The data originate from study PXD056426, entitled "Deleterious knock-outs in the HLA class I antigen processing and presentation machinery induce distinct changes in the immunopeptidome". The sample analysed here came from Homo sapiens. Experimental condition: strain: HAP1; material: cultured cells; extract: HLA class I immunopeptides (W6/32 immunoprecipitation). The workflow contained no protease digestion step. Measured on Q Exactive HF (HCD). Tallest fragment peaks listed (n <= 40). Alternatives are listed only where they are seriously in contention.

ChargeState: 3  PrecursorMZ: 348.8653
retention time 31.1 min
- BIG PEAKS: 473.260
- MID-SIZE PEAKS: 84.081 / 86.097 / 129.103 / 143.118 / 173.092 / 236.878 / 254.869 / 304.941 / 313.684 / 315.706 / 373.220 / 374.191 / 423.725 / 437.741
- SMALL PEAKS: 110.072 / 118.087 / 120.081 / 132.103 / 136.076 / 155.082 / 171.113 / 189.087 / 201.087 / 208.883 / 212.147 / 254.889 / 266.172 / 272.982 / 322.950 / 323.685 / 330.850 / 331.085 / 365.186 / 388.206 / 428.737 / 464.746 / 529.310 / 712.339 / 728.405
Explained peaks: 118.087 y1 +V, 315.706 y5 2+, 373.220 y6 2+ +D, 437.741 y7 2+ +E, 473.260 y8 2+ +A, 171.113 b2 +VA, 728.405 y6-NH3, 428.737 y7-H2O 2+, 464.746 y8-NH3 2+, 143.118 a2, 173.092 internal AE-CO, 201.087 internal AE
Best candidate: VAEDRTRVV - 0.99
Formula: C43H77N15O15; Mass error: +1.6 ppm; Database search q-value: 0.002; Protein's organism: Homo sapiens; Measured neutral mass: 1043.574 Da; Order not shown by the fragments: R5-V8